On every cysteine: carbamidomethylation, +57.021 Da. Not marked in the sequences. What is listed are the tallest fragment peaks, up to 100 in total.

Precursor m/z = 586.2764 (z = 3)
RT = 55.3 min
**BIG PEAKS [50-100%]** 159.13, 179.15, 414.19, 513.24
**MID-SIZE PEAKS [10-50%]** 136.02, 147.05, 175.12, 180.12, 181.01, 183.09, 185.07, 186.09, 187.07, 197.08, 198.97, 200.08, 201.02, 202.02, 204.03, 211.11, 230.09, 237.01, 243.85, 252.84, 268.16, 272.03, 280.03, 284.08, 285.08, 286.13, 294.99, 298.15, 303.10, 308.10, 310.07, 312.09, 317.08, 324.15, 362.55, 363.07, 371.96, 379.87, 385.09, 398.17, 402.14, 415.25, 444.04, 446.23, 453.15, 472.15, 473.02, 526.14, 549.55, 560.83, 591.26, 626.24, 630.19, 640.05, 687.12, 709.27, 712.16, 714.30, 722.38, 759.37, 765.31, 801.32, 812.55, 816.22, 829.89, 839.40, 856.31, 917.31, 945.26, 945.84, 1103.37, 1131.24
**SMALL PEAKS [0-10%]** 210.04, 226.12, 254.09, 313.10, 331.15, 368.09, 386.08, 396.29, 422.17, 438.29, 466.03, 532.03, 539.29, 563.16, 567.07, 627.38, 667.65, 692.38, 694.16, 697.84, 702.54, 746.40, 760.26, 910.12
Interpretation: [Carbamyl]-MHCSAEGEWLVPIGK (good, 85%)
PTMs: carbamylation on the N-terminus
Matched intensity: 35%
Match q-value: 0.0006
Precursor neutral mass: 1755.807 Da
Fragment matches: 414.19: y4+ | 159.13: imm W | 513.24: y5+ | 312.09: b2+ | 204.03: y2+ | 816.22: b7+ | 945.26: b8+ | 237.01: b3++ | 1131.24: b9+ | 187.07: y2-NH3+ | 630.19: b5+ | 472.15: b3+ | 284.08: a2+ | 147.05: y1+ | 317.08: y3+ | 415.25: y4+ 13C | 280.03: b4++

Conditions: For digestion, trypsin was used. MS2 fragmentation method: HCD. Fragment m/z values are accurate only to about 0.5.